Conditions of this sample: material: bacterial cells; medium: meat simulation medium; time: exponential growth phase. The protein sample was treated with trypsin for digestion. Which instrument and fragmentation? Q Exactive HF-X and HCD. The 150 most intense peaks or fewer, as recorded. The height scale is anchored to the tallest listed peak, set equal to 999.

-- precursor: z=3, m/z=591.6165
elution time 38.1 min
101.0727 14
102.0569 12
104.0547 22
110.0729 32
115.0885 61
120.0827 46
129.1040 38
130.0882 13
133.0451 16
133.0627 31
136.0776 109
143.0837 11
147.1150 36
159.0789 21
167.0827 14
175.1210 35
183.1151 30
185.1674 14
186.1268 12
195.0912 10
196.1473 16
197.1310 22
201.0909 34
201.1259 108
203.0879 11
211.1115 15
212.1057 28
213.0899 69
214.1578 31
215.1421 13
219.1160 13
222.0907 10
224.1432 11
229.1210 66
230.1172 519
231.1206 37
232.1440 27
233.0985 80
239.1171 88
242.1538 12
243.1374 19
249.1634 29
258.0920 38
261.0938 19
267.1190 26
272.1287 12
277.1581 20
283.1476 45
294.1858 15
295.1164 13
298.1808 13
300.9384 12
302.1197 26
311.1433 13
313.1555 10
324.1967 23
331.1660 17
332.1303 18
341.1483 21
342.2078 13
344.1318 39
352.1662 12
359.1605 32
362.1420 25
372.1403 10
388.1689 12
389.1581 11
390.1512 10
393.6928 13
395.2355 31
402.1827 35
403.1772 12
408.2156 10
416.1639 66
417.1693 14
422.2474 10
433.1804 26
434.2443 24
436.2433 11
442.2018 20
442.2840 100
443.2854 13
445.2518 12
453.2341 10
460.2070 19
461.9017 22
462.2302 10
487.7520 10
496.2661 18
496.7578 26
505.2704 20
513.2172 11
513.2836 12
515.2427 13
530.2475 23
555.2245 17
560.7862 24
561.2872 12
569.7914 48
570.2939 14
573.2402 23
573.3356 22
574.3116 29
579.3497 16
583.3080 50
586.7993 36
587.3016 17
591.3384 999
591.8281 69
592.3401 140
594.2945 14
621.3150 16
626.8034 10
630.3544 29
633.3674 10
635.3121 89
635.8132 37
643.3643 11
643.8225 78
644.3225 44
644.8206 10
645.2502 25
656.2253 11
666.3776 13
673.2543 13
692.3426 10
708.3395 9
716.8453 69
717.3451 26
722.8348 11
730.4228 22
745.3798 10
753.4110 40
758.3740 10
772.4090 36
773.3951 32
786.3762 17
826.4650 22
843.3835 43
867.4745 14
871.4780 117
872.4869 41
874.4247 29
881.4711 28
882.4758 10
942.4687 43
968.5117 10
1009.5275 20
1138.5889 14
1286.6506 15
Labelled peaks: [(133.0627, "y1 +N"), (230.1172, "y2 +P"), (390.1512, "y3 +C[Carbamidomethyl]"), (239.1171, "b2 +TH"), (402.1827, "b3 +Y"), (643.3643, "b5 +KL"), (772.4090, "b6 +E"), (871.4780, "b7 +V"), (436.2433, "b7(2+)"), (513.2836, "b9(2+) +PG"), (586.7993, "b10(2+) +M[Oxidation]"), (643.8225, "b11(2+) +N"), (692.3426, "b12(2+) +P"), (212.1057, "y2-H2O"), (213.0899, "y2-NH3"), (372.1403, "y3-H2O"), (635.3121, "b11-NH3(2+)"), (302.1197, "PGM[Oxidation] internal"), (324.1967, "LEV-H2O internal"), (342.2078, "LEV internal"), (416.1639, "PGM[Oxidation]N internal"), (513.2172, "PGM[Oxidation]NP internal"), (673.2543, "PGM[Oxidation]NPC[Carbamidomethyl] internal"), (102.0569, "Imm-E"), (104.0547, "Imm-M"), (110.0729, "Imm-H"), (133.0451, "Imm-C(cam)"), (136.0776, "Imm-Y"), (231.1206, "y2 13C"), (417.1693, "PGM[Oxidation]N internal 13C"), (587.3016, "b10(2+) 13C"), (635.8132, "b11-NH3(2+) 13C"), (644.3225, "b11(2+) 13C"), (644.8206, "b11(2+) 13C2"), (872.4869, "b7 13C")]
Call: THYKLEVPGM[Oxidation]NPC[Carbamidomethyl]PN
Est. probability: 99%
Not ruled out: n/a
Modified residues: oxidation on M10 and carbamidomethylation on C13
Formula: C76H117N21O24S2
Monoisotopic mass: 1771.8022 Da
Precursor mass error: +14.4 ppm
Explained intensity: 31%
Bond coverage: 11 of 14
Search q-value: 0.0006
Neutral mass: 1771.828 Da
Order not shown by the fragments: T1-H2, K4-L5, P8-G9